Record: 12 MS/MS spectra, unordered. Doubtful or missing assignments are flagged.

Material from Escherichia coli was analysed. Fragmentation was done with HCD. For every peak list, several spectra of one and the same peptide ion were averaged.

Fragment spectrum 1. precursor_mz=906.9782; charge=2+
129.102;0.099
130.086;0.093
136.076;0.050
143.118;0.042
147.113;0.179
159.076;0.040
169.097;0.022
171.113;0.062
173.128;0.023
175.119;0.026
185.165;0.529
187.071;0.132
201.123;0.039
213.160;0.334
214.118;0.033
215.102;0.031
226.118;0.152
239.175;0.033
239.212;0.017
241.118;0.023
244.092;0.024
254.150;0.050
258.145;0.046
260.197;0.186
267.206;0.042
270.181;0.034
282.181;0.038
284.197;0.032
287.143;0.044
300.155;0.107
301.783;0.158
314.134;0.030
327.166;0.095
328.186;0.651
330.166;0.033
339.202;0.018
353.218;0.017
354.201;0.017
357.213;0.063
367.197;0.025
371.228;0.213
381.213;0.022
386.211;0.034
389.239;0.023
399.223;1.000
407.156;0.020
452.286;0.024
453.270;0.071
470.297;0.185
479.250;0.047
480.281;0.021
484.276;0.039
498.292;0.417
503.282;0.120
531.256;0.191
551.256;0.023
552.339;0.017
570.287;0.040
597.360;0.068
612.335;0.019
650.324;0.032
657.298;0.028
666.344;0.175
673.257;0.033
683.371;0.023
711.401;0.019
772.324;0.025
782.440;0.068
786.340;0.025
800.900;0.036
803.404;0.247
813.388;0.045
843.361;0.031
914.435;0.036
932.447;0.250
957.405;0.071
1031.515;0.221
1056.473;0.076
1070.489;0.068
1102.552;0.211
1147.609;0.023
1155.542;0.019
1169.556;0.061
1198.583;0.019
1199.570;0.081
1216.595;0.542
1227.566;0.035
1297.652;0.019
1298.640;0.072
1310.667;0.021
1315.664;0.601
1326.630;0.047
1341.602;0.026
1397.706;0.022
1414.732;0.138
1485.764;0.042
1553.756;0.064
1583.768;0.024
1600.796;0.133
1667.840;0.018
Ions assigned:
147.113 y1
260.197 y2
389.239 y3
503.282 y4
666.344 y5
803.404 y6
932.447 y7
1031.515 y8
1102.552 y9
1216.595 y10
1315.664 y11
1414.732 y12
1485.764 y13
1600.796 y14
800.900 y14^2+
213.160 b2
328.186 b3
399.223 b4
498.292 b5
597.360 b6
711.401 b7
782.440 b8
1147.609 b11
1310.667 b12
1553.756 b14
129.102 y1-18
130.086 y1-17
371.228 y3-18
914.435 y7-18
1198.583 y10-18
1199.570 y10-17
1297.652 y11-18
1298.640 y11-17
1397.706 y12-17
1583.768 y14-17
381.213 b4-18
480.281 b5-18
185.165 a2
470.297 a5
143.118 internal AV-28
159.076 internal DA-28
171.113 internal AV
187.071 internal DA
214.118 internal VN
215.102 internal VD
244.092 internal NE
270.181 internal AVV
300.155 internal AVE
407.156 internal YNE
136.076 Imm-Y
Candidates, best first:
1) LVDAVVNAVEHYNEIK (99%)
Theoretical neutral mass: 1811.9418 Da

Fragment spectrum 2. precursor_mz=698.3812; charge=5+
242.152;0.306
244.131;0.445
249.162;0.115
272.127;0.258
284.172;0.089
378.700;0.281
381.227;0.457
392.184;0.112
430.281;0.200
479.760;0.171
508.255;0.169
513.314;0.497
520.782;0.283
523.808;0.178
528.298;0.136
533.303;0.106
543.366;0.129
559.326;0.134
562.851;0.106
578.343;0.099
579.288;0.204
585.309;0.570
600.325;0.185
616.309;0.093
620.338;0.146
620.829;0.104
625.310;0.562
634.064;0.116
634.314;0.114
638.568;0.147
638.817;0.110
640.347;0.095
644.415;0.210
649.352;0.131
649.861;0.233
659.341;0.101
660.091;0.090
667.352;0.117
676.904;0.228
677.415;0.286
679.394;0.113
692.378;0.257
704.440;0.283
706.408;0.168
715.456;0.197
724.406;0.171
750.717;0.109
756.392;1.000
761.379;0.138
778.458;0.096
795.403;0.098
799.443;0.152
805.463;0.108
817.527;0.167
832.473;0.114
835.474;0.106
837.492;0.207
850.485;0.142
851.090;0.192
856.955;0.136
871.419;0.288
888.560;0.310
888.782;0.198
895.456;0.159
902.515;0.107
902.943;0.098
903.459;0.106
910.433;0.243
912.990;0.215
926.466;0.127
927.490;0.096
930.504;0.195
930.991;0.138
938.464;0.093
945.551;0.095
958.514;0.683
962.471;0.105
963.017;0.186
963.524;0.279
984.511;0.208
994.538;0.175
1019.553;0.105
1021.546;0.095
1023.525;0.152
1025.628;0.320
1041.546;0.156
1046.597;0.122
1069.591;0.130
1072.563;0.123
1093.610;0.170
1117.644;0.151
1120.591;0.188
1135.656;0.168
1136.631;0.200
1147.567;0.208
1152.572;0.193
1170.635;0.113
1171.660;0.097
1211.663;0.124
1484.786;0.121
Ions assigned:
284.172 y2
381.227 y3
528.298 y4
659.341 y5
756.392 y6
378.700 y6^2+
871.419 y7
984.511 y8
1147.567 y9
963.017 y16^2+
1019.553 y17^2+
1120.591 y19^2+
242.152 b2
850.485 b8
1135.656 b11
835.474 b23^3+
832.473 b8-18
945.551 b9-18
523.808 b10-18^2+
1117.644 b11-18
559.326 b11-18^2+
392.184 internal YLD
578.343 internal PRPQV
677.415 internal PRPQVV
963.524 y16^2+ M+1
Candidates, best first:
1) LQLIHASSLTALSDITPRPQVVYLDPMFPHK (99%)
Theoretical neutral mass: 3486.8697 Da

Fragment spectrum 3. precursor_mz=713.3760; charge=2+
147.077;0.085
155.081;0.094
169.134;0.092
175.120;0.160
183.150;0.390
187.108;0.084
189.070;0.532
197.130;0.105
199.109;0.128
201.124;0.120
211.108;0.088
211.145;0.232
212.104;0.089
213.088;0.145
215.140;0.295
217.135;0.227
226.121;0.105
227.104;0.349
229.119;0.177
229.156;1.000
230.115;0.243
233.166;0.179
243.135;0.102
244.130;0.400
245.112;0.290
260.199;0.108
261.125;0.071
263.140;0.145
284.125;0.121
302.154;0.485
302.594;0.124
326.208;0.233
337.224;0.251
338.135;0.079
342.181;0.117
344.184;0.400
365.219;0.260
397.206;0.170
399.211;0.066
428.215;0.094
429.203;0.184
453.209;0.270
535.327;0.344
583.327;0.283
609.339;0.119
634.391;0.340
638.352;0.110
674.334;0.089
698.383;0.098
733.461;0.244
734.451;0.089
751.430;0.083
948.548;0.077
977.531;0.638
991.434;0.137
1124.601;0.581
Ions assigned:
260.199 y2
535.327 y5
634.391 y6
733.461 y7
977.531 y9
1124.601 y10
189.070 b2
302.154 b3
Candidates, best first:
1) MGLFDEVVGAFLK (99%)
Theoretical neutral mass: 1424.7374 Da

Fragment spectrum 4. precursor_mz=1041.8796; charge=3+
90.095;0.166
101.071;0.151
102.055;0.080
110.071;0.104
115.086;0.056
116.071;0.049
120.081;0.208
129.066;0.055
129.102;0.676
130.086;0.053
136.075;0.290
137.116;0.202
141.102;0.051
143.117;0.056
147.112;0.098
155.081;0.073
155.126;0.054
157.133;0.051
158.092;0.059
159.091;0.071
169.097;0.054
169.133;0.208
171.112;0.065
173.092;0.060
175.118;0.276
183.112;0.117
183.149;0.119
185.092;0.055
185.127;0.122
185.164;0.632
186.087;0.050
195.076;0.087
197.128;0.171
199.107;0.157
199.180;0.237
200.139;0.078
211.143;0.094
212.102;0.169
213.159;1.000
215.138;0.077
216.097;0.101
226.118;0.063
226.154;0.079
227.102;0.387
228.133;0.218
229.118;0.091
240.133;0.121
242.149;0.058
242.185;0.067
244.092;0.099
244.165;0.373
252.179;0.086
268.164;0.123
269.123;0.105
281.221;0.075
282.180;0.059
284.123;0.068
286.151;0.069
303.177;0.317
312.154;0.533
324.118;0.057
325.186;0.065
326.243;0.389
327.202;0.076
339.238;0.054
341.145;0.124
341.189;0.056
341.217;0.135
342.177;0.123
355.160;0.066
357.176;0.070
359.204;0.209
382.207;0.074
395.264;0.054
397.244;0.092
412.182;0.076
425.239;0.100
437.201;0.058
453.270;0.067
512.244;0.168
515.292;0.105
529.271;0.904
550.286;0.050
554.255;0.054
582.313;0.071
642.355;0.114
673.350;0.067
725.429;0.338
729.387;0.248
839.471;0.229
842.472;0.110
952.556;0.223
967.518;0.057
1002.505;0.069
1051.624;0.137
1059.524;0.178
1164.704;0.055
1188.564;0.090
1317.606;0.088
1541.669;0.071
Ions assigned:
175.118 y1
303.177 y2
529.271 y4
642.355 y5
729.387 y6
842.472 y7
1002.505 y8
1059.524 y9
1188.564 y10
1317.606 y11
213.159 b2
326.243 b3
158.092 y1-17
286.151 y2-17
512.244 y4-17
185.164 a2
325.186 internal INP
341.145 internal NPE
341.217 internal LIN
355.160 internal PEQ
453.270 internal PELL
582.313 internal PELLE
101.071 Imm-Q
102.055 Imm-E
Candidates, best first:
1) LVLINPELLEKSGETGIEEGC[+57.0215]LSIPEQR (90%)
Theoretical neutral mass: 3122.6169 Da

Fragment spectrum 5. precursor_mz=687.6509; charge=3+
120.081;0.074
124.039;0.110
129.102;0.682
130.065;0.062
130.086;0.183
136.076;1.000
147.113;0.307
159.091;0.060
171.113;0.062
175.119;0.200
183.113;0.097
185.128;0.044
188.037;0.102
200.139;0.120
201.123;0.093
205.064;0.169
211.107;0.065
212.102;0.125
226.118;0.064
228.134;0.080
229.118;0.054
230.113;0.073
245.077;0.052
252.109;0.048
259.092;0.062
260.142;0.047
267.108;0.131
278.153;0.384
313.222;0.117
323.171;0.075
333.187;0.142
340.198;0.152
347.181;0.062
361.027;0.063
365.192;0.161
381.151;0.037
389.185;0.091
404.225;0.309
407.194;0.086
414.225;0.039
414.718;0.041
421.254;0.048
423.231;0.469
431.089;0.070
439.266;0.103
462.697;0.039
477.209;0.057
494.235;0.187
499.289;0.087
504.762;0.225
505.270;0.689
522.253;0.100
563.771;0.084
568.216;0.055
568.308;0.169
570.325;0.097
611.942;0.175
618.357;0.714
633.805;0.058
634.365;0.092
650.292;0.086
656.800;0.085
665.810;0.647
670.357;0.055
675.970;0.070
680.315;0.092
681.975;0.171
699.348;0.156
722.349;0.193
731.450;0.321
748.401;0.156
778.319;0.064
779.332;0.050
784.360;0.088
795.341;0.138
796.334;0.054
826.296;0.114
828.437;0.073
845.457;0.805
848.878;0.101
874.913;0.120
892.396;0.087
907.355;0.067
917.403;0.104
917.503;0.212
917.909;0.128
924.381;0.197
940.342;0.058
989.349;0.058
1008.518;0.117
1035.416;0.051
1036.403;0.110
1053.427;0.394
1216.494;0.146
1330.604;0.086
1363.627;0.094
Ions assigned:
147.113 y1
278.153 y2
407.194 y3
634.365 y5
748.401 y6
845.457 y7
423.231 y7^2+
1008.518 y8
504.762 y8^2+
633.805 y10^2+
784.360 y12^2+
848.878 y13^2+
917.403 y14^2+
611.942 y14^3+
228.134 b2
365.192 b3
494.235 b4
680.315 b5
795.341 b6
924.381 b7
462.697 b7^2+
1053.427 b8
1216.494 b9
892.396 b14^2+
129.102 y1-18
130.086 y1-17
260.142 y2-18
389.185 y3-18
414.225 y7-18^2+
414.718 y7-17^2+
1363.627 y11-18
211.107 b2-17
347.181 b3-18
477.209 b4-17
907.355 b7-17
1035.416 b8-18
1036.403 b8-17
200.139 a2
681.975 prec-17^3+
201.123 internal VE-28
212.102 internal PN
229.118 internal VE
245.077 internal DE
252.109 internal NH
259.092 internal EE
267.108 internal HE
340.198 internal PNK
381.151 internal NHE
439.266 internal PNKV
568.216 internal HEWD
568.308 internal PNKVE
699.348 internal PNKVEM
136.076 Imm-Y
159.091 Imm-W
796.334 b6 M+1
917.909 y14^2+ M+1
Candidates, best first:
1) LNHEWDEEYPNKVEMK (99%)
Theoretical neutral mass: 2059.9309 Da

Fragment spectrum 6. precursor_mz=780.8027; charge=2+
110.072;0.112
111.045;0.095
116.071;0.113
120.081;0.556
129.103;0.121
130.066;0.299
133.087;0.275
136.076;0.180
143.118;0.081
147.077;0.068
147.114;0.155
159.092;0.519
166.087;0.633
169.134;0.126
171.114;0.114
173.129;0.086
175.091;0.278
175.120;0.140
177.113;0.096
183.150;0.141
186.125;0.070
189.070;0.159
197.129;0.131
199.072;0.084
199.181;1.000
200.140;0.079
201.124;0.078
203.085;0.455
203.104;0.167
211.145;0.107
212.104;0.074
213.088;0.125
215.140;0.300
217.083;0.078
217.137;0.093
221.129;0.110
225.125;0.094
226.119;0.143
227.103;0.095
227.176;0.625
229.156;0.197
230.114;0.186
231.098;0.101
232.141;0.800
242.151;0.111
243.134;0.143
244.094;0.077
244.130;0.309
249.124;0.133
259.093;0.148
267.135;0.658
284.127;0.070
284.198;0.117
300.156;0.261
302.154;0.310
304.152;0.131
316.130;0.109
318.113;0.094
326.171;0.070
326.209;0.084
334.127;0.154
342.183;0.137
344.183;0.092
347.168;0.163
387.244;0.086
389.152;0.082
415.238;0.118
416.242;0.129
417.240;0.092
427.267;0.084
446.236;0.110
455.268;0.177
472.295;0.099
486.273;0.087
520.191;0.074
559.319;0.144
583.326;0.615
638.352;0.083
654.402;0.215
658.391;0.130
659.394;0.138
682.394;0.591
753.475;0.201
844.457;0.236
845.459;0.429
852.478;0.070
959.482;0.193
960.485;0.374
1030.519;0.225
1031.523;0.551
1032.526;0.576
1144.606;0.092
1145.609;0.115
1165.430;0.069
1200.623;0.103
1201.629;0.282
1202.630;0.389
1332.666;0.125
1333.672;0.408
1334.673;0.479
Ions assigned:
166.087 y1
267.135 y2
203.085 b2
334.127 b3
520.191 b5
1165.430 b10
249.124 y2-18
175.091 a2
120.081 Imm-F
159.092 Imm-W
Candidates, best first:
1) MAMADSEENWETF (99%)
Theoretical neutral mass: 1559.5908 Da

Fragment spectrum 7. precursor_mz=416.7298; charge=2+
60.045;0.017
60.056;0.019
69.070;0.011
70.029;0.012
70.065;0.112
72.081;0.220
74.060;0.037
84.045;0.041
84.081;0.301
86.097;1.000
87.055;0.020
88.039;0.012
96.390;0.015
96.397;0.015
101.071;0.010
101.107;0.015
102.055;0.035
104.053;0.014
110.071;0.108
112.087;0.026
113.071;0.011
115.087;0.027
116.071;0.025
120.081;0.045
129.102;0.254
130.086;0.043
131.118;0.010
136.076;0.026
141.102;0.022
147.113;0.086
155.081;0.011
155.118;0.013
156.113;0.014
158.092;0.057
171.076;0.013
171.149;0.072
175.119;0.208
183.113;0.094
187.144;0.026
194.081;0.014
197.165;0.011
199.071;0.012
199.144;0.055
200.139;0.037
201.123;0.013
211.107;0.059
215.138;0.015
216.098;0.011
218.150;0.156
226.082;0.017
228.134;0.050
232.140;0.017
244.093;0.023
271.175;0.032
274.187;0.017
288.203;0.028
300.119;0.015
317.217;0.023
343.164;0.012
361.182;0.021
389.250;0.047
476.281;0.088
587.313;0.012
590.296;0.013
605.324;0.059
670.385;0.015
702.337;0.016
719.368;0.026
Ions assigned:
175.119 y1
288.203 y2
389.250 y3
476.281 y4
605.324 y5
719.368 y6
228.134 b2
158.092 y1-17
271.175 y2-17
587.313 y5-18
702.337 y6-17
211.107 b2-17
200.139 a2
187.144 internal TL-28
215.138 internal TL
216.098 internal NE-28
226.082 internal NE-18
244.093 internal NE
60.045 Imm-S
74.060 Imm-T
84.045 Imm-E-18
86.097 Imm-L/I
87.055 Imm-N
102.055 Imm-E
112.087 Imm-R-17
Candidates, best first:
1) LNESTLR (99%)
Theoretical neutral mass: 831.4450 Da

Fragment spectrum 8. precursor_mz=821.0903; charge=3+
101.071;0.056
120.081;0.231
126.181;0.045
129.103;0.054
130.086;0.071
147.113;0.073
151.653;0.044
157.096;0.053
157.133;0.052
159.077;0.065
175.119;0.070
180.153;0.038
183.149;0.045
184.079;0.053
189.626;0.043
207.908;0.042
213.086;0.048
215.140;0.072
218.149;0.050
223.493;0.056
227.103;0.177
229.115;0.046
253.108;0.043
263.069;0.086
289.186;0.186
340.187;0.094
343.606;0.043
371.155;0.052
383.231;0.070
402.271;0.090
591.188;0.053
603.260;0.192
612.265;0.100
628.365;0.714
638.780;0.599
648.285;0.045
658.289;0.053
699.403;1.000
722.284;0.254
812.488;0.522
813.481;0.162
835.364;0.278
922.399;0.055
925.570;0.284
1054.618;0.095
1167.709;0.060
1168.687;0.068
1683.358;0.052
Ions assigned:
147.113 y1
218.149 y2
289.186 y3
402.271 y4
628.365 y6
699.403 y7
812.488 y8
925.570 y9
1054.618 y10
263.069 b2
722.284 b7
835.364 b8
922.399 b9
129.103 y1-18
130.086 y1-17
591.188 b6-18
658.289 b7-64
159.077 internal SA
227.103 internal PE
340.187 internal PEI
813.481 y8 M+1
Candidates, best first:
1) M[+15.9949]DMGSALLSAETALELLAPEIAAK (75%)
2) MDM[+15.9949]GSALLSAETALELLAPEIAAK (25%)

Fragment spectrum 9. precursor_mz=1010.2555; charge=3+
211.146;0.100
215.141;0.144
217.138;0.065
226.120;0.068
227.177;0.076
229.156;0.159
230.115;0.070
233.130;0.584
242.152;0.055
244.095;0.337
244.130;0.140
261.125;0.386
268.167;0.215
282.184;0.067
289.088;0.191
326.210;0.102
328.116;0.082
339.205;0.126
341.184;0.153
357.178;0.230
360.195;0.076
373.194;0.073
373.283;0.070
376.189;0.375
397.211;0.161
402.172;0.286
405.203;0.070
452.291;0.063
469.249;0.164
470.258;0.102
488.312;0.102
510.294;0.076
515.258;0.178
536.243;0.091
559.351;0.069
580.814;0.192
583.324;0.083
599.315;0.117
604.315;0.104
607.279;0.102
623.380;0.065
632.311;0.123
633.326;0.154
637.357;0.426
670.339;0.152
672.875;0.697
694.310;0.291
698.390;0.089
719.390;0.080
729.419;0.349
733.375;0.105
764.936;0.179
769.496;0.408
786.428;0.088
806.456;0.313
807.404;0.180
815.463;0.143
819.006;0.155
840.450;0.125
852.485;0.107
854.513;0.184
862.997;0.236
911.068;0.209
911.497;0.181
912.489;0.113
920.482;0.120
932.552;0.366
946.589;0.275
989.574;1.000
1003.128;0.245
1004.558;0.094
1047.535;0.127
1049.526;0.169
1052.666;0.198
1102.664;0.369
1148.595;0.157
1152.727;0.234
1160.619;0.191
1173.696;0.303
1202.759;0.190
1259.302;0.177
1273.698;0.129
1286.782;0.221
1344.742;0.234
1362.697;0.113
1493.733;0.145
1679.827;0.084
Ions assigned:
373.283 y3
488.312 y4
559.351 y5
932.552 y8
989.574 y9
1102.664 y10
1173.696 y11
1286.782 y12
373.194 b4
733.375 b7
1047.535 b10
1160.619 b11
1273.698 b12
1344.742 b13
217.138 a2
242.152 internal ALG
282.184 internal PLA
397.211 internal PLAD
510.294 internal PLADL
623.380 internal PLADLL
Candidates, best first:
1) LMGAFNVSNLLLALATLLALGYPLADLLK (99%)
Theoretical neutral mass: 3027.7446 Da

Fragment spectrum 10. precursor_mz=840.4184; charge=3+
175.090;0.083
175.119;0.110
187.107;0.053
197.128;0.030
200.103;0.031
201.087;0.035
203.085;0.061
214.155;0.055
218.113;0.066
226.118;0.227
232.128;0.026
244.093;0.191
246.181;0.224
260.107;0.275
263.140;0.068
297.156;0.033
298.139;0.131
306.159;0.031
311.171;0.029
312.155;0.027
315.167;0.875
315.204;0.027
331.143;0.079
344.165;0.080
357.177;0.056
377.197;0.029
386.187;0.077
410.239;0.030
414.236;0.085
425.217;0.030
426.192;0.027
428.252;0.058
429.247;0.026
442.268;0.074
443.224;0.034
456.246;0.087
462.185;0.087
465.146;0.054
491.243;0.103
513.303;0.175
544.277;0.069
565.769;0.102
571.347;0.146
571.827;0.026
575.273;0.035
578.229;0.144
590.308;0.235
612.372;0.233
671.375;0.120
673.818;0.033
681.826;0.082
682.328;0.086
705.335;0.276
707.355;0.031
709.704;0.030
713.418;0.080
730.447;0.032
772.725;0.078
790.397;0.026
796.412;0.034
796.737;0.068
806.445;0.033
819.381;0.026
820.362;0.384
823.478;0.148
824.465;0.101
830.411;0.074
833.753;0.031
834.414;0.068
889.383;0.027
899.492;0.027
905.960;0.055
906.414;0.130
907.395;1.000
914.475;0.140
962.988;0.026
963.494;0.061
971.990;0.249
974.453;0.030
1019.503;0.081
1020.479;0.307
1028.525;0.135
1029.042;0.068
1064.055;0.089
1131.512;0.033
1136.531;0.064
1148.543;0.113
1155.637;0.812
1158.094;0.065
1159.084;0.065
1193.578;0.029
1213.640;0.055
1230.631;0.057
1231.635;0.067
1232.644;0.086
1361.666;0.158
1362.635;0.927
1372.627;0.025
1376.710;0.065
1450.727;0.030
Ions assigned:
175.119 y1
306.159 y2
377.197 y3
491.243 y4
590.308 y5
705.335 y6
820.362 y7
907.395 y8
1020.479 y9
1148.543 y10
1362.635 y12
681.826 y12^2+
344.165 y6-18^2+
889.383 y8-18
1131.512 y10-17
565.769 y10-18^2+
834.414 prec-18^3+
357.177 internal DQL
414.236 internal AKVD
442.268 internal VQTL
456.246 internal VDQL
682.328 y12^2+ M+1
Candidates, best first:
1) LSSDVQTLNAKVDQLSN[+0.9840]DVNAMR (99%)
Theoretical neutral mass: 2518.2333 Da

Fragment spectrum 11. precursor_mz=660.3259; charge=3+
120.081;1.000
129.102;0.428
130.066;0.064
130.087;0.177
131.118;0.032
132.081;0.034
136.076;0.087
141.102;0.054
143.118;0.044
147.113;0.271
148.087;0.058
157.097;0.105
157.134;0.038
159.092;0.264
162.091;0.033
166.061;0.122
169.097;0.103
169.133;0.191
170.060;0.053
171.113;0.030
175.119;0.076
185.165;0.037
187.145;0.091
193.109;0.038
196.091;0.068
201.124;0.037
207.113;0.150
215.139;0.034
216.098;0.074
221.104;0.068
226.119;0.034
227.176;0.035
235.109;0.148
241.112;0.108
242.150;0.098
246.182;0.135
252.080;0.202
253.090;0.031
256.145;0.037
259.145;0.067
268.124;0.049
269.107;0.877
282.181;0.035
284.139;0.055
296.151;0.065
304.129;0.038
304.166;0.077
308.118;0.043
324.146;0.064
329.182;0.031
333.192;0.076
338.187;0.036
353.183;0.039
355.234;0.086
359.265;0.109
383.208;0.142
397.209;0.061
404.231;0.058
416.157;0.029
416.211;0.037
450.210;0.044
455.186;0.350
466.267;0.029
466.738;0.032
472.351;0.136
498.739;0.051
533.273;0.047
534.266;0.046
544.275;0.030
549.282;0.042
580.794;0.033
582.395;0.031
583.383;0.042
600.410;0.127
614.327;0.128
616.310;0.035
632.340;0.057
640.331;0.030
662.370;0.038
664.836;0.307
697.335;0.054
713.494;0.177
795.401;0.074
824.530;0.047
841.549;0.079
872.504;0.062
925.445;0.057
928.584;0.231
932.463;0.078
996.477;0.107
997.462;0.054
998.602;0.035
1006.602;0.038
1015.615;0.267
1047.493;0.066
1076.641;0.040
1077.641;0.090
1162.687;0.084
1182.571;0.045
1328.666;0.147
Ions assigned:
147.113 y1
333.192 y2
404.231 y3
533.273 y4
632.340 y5
795.401 y6
580.794 y9^2+
616.310 y10^2+
1328.666 y11
664.836 y11^2+
269.107 b2
455.186 b3
466.738 b8^2+
1047.493 b9
129.102 y1-18
130.087 y1-17
614.327 y5-18
241.112 a2
282.181 internal PAI
383.208 internal WPV
397.209 internal PAID
416.157 internal DHY
534.266 internal PAIDH
697.335 internal PAIDHY
136.076 Imm-Y
159.092 Imm-W
Candidates, best first:
1) MHWPVPAIDHYVEAWK (99%)
Theoretical neutral mass: 1977.9560 Da

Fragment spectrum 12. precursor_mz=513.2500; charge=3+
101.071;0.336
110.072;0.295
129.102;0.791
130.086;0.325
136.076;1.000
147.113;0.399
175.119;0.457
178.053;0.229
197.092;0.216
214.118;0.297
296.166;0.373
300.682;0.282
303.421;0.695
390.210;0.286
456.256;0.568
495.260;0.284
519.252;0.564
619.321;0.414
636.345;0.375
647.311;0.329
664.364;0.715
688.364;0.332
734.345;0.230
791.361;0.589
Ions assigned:
175.119 y1
390.210 y3
519.252 y4
647.311 y5
734.345 y6
791.361 y7
456.256 b4
619.321 b5
101.071 Imm-Q
136.076 Imm-Y
Candidates, best first:
1) LRADYQGSQEQSR (99%)
Theoretical neutral mass: 1536.7281 Da